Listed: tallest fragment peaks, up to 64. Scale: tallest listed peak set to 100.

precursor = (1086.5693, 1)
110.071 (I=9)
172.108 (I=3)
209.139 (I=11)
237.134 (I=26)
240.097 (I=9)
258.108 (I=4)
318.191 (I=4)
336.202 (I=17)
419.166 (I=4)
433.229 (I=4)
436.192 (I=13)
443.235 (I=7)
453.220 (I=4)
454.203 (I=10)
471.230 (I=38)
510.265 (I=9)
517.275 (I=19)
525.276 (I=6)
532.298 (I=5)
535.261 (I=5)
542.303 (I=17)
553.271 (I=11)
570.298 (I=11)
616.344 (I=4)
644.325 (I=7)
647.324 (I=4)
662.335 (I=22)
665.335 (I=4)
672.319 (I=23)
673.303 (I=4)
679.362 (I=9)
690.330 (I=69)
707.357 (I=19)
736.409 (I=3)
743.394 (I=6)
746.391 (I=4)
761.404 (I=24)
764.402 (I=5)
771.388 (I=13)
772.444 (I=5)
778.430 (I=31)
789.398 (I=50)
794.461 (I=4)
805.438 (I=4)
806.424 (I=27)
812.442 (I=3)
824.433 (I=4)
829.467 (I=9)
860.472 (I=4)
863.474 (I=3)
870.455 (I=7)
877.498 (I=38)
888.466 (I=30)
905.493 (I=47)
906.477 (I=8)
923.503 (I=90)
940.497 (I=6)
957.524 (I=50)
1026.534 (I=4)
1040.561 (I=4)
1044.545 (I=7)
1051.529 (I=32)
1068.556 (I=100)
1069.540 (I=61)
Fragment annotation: 110.071 (imm(H)); 209.139 (internal VH-CO); 237.134 (internal VH); 258.108 (b2); 336.202 (internal VHV); 443.235 (a4); 453.220 (b4-H2O); 454.203 (b4-NH3); 471.230 (b4); 517.275 (y4); 542.303 (a5); 553.271 (b5-NH3); 570.298 (b5); 616.344 (y5); 679.362 (a6); 690.330 (b6-NH3); 707.357 (b6); 772.444 (y6); 778.430 (a7); 789.398 (b7-NH3); 806.424 (b7); 812.442 (y7-NH3); 829.467 (y7); 877.498 (a8); 888.466 (b8-NH3); 905.493 (b8); 940.497 (y8-NH3); 957.524 (y8); 1068.556 (p-H2O); 1069.540 (p-NH3)
Possible peptides: {"EQGRVHVVY": 0.99}
Molecular formula: C48H75N15O14
Bond coverage: 8 of 8
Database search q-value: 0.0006
Measured neutral mass: 1085.562 Da

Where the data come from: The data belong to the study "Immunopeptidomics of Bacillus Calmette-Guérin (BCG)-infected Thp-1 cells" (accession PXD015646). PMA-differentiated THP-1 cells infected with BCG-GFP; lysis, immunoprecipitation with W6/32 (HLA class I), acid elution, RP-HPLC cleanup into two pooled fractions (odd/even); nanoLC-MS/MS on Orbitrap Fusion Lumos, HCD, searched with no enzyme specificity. No protease step here; the peptides were measured undigested. Spectra from Orbitrap Fusion Lumos.